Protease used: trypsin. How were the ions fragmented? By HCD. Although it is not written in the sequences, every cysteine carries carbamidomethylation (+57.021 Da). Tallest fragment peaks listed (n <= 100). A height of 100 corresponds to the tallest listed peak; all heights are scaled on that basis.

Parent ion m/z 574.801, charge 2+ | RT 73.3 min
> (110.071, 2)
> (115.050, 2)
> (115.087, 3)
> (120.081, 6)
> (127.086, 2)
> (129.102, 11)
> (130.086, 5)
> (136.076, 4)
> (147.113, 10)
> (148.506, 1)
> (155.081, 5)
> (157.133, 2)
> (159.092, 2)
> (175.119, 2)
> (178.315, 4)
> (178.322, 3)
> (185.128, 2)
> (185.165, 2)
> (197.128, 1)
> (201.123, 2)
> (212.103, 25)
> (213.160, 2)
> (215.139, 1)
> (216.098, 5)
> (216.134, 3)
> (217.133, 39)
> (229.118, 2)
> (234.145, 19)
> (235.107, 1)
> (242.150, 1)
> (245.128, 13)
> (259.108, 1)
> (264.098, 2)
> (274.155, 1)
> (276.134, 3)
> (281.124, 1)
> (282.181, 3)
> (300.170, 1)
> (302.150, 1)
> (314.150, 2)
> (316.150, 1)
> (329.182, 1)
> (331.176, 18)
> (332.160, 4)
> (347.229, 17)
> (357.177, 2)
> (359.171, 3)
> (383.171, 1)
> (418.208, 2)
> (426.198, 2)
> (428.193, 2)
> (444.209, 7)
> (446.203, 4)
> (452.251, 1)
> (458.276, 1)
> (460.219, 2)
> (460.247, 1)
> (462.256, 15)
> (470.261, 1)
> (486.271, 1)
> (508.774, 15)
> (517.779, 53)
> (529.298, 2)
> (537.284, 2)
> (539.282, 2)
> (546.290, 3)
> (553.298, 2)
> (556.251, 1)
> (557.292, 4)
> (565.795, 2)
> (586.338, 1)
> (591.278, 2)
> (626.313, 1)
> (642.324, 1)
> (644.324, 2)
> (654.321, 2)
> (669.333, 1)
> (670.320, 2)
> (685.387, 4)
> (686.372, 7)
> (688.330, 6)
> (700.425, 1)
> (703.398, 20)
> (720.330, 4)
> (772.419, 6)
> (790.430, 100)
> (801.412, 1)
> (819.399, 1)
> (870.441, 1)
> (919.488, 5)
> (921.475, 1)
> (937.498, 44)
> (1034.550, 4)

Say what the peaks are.
147.113 = y(1) +K, 234.145 = y(2) +S, 347.229 = y(3) +L, 462.256 = y(4) +D, 703.398 = y(6) +QL, 790.430 = y(7) +S, 937.498 = y(8) +F, 1034.550 = y(9) +P, 517.779 = y(9)(2+), 546.290 = y(10)(2+) +G, 115.050 = b(2) +GG, 212.103 = b(3) +P, 359.171 = b(4) +F, 446.203 = b(5) +S, 129.102 = y(1)-18, 130.086 = y(1)-17, 216.134 = y(2)-18, 685.387 = y(6)-18, 686.372 = y(6)-17, 772.419 = y(7)-18, 919.488 = y(8)-18, 460.247 = y(8)-18(2+), 508.774 = y(9)-18(2+), 537.284 = y(10)-18(2+), 428.193 = b(5)-18, 556.251 = b(6)-18, 669.333 = b(7)-18, 670.320 = b(7)-17, 331.176 = a(4), 418.208 = a(5), 565.795 = precursor-18(2+), 127.086 = int. GP-28, 155.081 = int. GP, 201.123 = int. LS, 216.098 = int. SQ, 217.133 = int. PF-28, 229.118 = int. LD, 235.107 = int. FS, 242.150 = int. QL, 245.128 = int. PF, 302.150 = int. GPF, 314.150 = int. PFS-18, 316.150 = int. DLS, 329.182 = int. SQL, 332.160 = int. PFS, 357.177 = int. QLD, 444.209 = int. SQLD, 460.219 = int. PFSQ, 470.261 = int. QLDL, 688.330 = int. PFSQLD, 120.081 = F immonium

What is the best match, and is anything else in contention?
* GGPFSQLDLSK: firm

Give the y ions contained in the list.
y1, y2, y3, y4, y6, y7, y8, y9 and y10.

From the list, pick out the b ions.
b2, b3, b4 and b5.

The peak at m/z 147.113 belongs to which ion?
m/z 147.113 is identified as y(1), representing the last residue (K), charge 1+.

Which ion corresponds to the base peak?
The peak at m/z 790.430 comes from y(7), that is, the last 7 residues (SQLDLSK), charge 1+.